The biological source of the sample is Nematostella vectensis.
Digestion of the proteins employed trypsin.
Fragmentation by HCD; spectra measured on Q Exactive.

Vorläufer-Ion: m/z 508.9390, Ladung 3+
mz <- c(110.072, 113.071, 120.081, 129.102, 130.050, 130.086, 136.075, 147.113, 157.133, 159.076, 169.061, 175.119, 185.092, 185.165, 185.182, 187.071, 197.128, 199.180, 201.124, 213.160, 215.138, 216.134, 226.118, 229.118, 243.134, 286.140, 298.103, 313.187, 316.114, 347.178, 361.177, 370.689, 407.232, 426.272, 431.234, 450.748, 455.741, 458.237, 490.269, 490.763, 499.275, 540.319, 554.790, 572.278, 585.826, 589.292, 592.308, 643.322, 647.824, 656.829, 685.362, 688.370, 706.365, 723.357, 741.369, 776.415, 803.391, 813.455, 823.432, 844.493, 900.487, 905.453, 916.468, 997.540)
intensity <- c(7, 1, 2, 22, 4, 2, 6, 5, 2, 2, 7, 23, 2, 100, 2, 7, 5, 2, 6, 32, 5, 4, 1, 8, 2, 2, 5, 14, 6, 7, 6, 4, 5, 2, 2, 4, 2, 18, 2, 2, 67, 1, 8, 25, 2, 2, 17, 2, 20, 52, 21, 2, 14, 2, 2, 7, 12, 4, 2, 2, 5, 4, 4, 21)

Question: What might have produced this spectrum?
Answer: IVEGEPSKINPADR [confident]

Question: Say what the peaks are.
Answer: 159.08 is internal-EG-CO; 169.06 is internal-EG-H2O; 175.12 is y1; 185.09 is internal-PS; 185.17 is a2; 187.07 is internal-EG; 201.12 is internal-VE-CO; 213.16 is b2; 216.13 is internal-SK; 229.12 is internal-VE; 286.14 is internal-VEG; 298.10 is internal-EGE-H2O; 313.19 is internal-PSK; 316.11 is internal-EGE; 407.23 is y7++; 426.27 is internal-PSKI; 450.75 is y8++; 458.24 is y4; 490.27 is y9-H2O++; 490.76 is y9-NH3++; 499.28 is y9++; 554.79 is y10-H2O++; 572.28 is y5; 592.31 is y11++; 647.82 is y12-H2O++; 656.83 is y12++; 685.36 is y6; 706.37 is y13++; 813.46 is y7; 900.49 is y8; 997.54 is y9

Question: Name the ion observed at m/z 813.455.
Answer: The ion observed at m/z 813.455 is y7. It represents the last 7 residues (KINPADR), charge 1+.

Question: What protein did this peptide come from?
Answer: Exportin-2 (NEMVEDRAFT_v1g185581, A7S4K7), residues 34 to 47.

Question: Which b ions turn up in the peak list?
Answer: b2.